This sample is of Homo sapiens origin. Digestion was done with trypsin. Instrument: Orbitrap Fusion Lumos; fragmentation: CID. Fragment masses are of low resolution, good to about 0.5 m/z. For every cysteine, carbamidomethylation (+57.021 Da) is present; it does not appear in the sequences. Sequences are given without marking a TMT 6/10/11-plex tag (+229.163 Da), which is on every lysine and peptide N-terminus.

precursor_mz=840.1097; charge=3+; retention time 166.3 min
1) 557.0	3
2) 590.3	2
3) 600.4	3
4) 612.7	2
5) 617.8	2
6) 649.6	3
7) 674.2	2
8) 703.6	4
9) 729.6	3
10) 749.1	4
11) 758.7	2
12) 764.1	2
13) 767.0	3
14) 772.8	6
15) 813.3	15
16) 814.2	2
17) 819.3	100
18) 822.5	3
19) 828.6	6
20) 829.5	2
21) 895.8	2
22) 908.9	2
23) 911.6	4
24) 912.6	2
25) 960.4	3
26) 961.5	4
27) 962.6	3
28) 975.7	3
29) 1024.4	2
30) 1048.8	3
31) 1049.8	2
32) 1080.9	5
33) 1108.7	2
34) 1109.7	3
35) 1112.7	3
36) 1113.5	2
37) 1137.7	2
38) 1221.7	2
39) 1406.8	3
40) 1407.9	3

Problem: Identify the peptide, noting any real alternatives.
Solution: CTVIGGSGFLGQHM[+15.9949]VEQLLAR (confidence 99%)

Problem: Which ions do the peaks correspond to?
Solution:
- 557.0: y9++
- 590.3: b3+
- 600.4: y5+
- 649.6: y11++
- 703.6: b4+
- 729.6: y6+
- 828.6: y7+
- 829.5: y7+ iso1
- 961.5: b8+
- 962.6: b8+ iso1
- 975.7: y8+
- 1108.7: b9+
- 1112.7: y9+
- 1113.5: y9+ iso1
- 1221.7: b10+
- 1406.8: b12+